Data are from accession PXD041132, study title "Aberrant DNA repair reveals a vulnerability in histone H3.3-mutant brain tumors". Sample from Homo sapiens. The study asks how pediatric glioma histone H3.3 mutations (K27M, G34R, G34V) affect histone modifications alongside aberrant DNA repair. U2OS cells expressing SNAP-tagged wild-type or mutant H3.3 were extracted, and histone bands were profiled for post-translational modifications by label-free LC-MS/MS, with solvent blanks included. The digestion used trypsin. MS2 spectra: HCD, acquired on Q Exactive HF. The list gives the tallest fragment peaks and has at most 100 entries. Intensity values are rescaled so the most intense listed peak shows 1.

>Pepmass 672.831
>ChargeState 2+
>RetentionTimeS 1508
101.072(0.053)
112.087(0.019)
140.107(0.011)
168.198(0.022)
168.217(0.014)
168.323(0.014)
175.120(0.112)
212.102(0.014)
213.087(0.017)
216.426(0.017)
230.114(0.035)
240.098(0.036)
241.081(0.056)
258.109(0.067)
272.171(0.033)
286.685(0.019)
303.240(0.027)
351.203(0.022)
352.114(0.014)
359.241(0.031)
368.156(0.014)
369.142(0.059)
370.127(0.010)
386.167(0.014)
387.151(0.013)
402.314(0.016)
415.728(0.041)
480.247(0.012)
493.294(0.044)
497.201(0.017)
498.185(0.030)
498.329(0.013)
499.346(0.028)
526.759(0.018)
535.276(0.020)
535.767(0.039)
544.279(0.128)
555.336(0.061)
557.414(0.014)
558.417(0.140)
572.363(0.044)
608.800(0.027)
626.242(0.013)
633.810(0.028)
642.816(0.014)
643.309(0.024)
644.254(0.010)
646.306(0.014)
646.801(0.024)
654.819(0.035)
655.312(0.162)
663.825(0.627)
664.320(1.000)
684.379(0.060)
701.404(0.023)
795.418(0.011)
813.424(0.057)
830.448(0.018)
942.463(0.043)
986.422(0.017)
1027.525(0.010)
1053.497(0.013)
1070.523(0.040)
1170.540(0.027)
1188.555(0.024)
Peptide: QEQEEEGRK(+56.03)R
Match probability: 0.90
Alternative assignments: none close
Modifications: propionylation on K9 | Elemental formula: C53H89N19O22 | Backbone bonds with an ion: 8 of 9 | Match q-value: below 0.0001 | From protein: Cytosolic acyl coenzyme A thioester hydrolase (ACOT7, O00154)
Explained peaks: [(175.120, "y1"), (359.241, "y2"), (572.363, "y4"), (701.404, "y5"), (351.203, "y5^2+"), (830.448, "y6"), (415.728, "y6^2+"), (480.247, "y7^2+"), (544.279, "y8^2+"), (608.800, "y9^2+"), (258.109, "b2"), (386.167, "b3"), (644.254, "b5"), (986.422, "b8"), (1170.540, "b9"), (555.336, "y4-NH3"), (684.379, "y5-NH3"), (813.424, "y6-NH3"), (942.463, "y7-NH3"), (1070.523, "y8-NH3"), (535.276, "y8-H2O^2+"), (535.767, "y8-NH3^2+"), (240.098, "b2-H2O"), (241.081, "b2-NH3"), (368.156, "b3-H2O"), (369.142, "b3-NH3"), (497.201, "b4-H2O"), (498.185, "b4-NH3"), (626.242, "b5-H2O"), (101.072, "a1"), (230.114, "a2"), (663.825, "prec-H2O^2+"), (664.320, "prec-NH3^2+"), (387.151, "internal-EQE"), (112.087, "Imm-R-NH3")]